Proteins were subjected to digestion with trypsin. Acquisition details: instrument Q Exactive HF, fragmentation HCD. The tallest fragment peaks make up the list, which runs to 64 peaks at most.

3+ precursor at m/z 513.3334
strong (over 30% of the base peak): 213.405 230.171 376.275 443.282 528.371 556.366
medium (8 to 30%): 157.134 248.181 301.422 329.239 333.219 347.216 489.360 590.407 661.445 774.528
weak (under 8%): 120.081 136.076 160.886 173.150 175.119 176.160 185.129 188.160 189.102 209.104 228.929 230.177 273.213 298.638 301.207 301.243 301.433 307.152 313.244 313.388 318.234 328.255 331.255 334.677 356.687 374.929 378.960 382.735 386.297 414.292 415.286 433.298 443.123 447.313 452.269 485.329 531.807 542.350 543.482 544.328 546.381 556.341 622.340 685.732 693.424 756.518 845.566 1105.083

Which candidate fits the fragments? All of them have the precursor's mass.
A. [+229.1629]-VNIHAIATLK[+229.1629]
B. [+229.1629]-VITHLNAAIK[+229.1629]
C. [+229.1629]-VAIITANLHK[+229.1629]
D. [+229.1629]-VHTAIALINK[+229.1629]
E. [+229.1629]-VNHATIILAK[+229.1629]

A fits best. Matched b and y ion counts: 12 for A, 3 for B, 2 for C, 2 for D and 4 for E.

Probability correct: 99%
Interpreted peaks:
ion	m/z
b(3)	556.37
b(2)	443.28
tag ion	230.17
y(1)	376.28
a(3)	528.37
b(4)^2	347.22
y(4)	661.45
y(2)	489.36
y(3)	590.41
b(1)	329.24
internal AI-CO	157.13
y(5)	774.53
b(4)	693.42
b(5)^2	382.74
internal HA	209.10
a(2)	415.29
internal AI	185.13
y(6)	845.57
a(1)	301.24
y(5)-H2O	756.52